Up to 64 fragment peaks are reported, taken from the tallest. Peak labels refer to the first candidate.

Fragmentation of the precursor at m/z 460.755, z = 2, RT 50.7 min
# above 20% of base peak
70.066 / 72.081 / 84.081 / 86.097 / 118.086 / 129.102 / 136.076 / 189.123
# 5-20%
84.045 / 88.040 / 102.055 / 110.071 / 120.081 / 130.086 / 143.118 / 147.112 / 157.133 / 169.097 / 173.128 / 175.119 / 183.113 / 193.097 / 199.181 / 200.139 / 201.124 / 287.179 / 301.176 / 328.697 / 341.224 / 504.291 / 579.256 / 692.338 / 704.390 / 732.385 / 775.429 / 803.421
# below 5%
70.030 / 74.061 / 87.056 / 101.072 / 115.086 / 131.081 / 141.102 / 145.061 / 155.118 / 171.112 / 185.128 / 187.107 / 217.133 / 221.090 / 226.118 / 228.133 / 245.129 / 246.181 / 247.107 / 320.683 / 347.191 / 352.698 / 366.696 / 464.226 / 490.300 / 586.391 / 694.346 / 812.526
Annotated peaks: 70.066 -> P immonium, 72.081 -> V immonium, 86.097 -> L/I immonium, 118.086 -> y_1, 136.076 -> Y immonium, 157.133 -> a_2, 171.112 -> y_2-H2O, 185.128 -> b_2, 189.123 -> y_2, 301.176 -> b_5(2+), 366.696 -> b_6(2+), 504.291 -> b_4, 704.390 -> a_6, 732.385 -> b_6, 775.429 -> a_7, 803.421 -> b_7
Putative peptide: ALRYPMAV (prob. 0.99)
PTMs: none
Intensity explained: 53%
Bond coverage: 5 of 7
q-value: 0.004
Protein match: Large ribosomal subunit protein eL36 (RPL36, Q9Y3U8)
Protein positions: 2-9
Order not fixed by the main ion series: A1-L2, R3-Y4

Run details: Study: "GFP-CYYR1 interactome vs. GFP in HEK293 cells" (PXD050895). The material is from Homo sapiens. Recorded for this sample: strain: HEK293; material: cell lysate; extract: GFP-Trap affinity pull-down. enzyme=trypsin. Spectra from Q Exactive HF-X, fragmentation method HCD.